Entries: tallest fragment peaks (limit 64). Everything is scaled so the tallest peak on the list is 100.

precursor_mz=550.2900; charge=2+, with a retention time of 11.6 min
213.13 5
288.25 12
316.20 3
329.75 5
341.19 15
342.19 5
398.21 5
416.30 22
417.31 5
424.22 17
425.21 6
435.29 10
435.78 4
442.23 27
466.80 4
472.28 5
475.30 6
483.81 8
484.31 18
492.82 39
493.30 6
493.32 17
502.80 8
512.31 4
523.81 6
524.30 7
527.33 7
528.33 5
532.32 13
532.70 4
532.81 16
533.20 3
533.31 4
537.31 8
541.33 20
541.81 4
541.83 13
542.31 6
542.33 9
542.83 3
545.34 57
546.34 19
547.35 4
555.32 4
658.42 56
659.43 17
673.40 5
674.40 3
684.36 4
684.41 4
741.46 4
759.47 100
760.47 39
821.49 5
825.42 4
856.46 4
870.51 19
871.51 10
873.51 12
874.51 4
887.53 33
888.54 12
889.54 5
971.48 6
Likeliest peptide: DPQTIEQLR (confident, 99%)
Mods: none; Molecular formula: C46H78N14O17; Share of listed intensity explained: 69%; Bond coverage: 7 of 8; Protein match: GTP-binding protein RHO1 (RHO1, P06780); Species: Saccharomyces cerevisiae; Neutral mass: 1098.565 Da; Residues the ladder does not order: L8-R9
Annotated peaks:
288.25,y2
416.30,y3
545.34,y4
658.42,y5
329.75,y5²⁺
759.47,y6
887.53,y7
492.82,y8²⁺
213.13,b2
341.19,b3
442.23,b4
555.32,b5
684.36,b6
741.46,y6-H2O
870.51,y7-NH3
435.29,y7-H2O²⁺
424.22,b4-H2O
537.31,b5-H2O
541.33,precursor-H2O²⁺
417.31,y3 13C
546.34,y4 13C
659.43,y5 13C
760.47,y6 13C
871.51,y7-NH3 13C
888.54,y7 13C

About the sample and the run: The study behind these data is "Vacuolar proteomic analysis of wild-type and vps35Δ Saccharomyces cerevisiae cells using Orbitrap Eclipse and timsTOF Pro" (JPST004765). Taxonomy: Saccharomyces cerevisiae. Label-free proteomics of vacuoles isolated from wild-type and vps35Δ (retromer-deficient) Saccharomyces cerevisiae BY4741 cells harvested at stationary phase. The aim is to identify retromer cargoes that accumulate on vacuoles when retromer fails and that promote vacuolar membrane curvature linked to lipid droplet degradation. Experimental condition: strain: BY4741; material: isolated vacuoles; genotype: vps35 deletion; time: stationary phase. Proteolysis was carried out with trypsin. Low-resolution MS/MS; allow 0.5 m/z on fragment masses.